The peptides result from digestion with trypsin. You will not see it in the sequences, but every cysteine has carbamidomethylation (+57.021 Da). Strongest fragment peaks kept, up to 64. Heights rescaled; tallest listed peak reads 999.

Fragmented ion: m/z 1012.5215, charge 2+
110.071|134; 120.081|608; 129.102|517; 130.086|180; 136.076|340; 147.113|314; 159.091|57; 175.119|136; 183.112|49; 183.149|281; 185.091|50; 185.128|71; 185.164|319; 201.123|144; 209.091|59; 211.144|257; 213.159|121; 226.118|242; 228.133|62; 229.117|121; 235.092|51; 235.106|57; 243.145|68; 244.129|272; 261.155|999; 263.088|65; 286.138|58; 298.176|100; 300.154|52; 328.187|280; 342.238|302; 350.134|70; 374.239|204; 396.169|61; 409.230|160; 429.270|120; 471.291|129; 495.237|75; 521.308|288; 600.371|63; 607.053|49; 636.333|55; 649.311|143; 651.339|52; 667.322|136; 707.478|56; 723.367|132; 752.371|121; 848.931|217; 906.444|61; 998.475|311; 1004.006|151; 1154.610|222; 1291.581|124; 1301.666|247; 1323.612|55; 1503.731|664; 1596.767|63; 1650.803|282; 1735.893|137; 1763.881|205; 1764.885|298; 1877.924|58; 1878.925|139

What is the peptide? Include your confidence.
VIDLAEDRELFSDFINK
Probability correct: 0.99

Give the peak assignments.
y2 261.16, b13 1503.73, imm. F 120.08, y1-H2O 129.10, a2 185.16, y1 147.11, b15 isotope 1764.89, y4 521.31, b14 1650.80, b3 328.19, y2-NH3 244.13, b11 1301.67, b10 1154.61, y14^2+ 848.93, b15 1763.88, y3 374.24, y1-NH3 130.09, precursor-NH3^2+ 1004.01, ID-CO internal 201.12, a15 1735.89, y6 723.37, b13^2+ 752.37, ID internal 229.12, b2 213.16, LA internal 185.13, FSD internal 350.13, y2-H2O 243.15, IN internal 228.13, y15^2+ 906.44, b16 1877.92, FS internal 235.11, y5 636.33, b11^2+ 651.34, DLA internal 300.15

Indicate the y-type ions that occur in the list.
y1, y2, y3, y4, y5, y6, y14 and y15.

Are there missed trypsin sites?
Uncut after R8; total 1.

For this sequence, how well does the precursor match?
Taking 1012.5204 as the calculated m/z, the error equals +1.1 ppm.